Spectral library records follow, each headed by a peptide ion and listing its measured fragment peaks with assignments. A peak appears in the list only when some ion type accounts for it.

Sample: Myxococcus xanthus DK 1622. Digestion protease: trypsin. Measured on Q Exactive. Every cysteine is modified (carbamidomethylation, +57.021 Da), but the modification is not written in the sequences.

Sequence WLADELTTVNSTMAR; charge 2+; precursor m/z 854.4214
159.0916 [34.1%] Imm-W
175.1190 [13.1%] y1
187.0713 [6.0%] internal AD
245.0766 [5.8%] internal DE
246.1566 [4.8%] y2
272.1758 [100.0%] a2
300.1714 [42.7%] b2
316.1133 [10.9%] internal ADE
358.1617 [4.7%] internal DEL
371.2083 [10.7%] b3
429.1982 [10.6%] internal LADE
478.2451 [4.4%] y4
486.2348 [7.2%] b4
565.2769 [8.5%] y5
587.2814 [4.7%] a5
615.2759 [6.3%] b5
679.3180 [27.9%] y6
778.3880 [21.5%] y7
879.4349 [38.0%] y8
980.4827 [70.3%] y9
1093.5676 [34.2%] y10
1222.6113 [19.1%] y11
1337.6361 [27.1%] y12
1391.6536 [4.8%] y13-NH3
1408.6740 [67.1%] y13
1521.7626 [6.7%] y14
Assignment confidence: 99%

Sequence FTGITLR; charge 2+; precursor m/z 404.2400
74.0609 [5.9%] Imm-T
86.0971 [41.5%] Imm-L/I
120.0811 [100.0%] Imm-F
158.0924 [3.9%] y1-NH3
159.0768 [2.4%] internal TG
175.1191 [26.1%] y1
221.1285 [32.1%] a2
231.1127 [4.4%] b2-H2O
249.1234 [7.6%] b2
271.1762 [4.5%] y2-NH3
288.1347 [3.0%] b3-H2O
288.2035 [5.1%] y2
372.2256 [2.4%] y3-NH3
389.2505 [11.1%] y3
502.3366 [3.8%] y4
559.3564 [47.2%] y5
660.4042 [21.6%] y6
Assignment confidence: 99%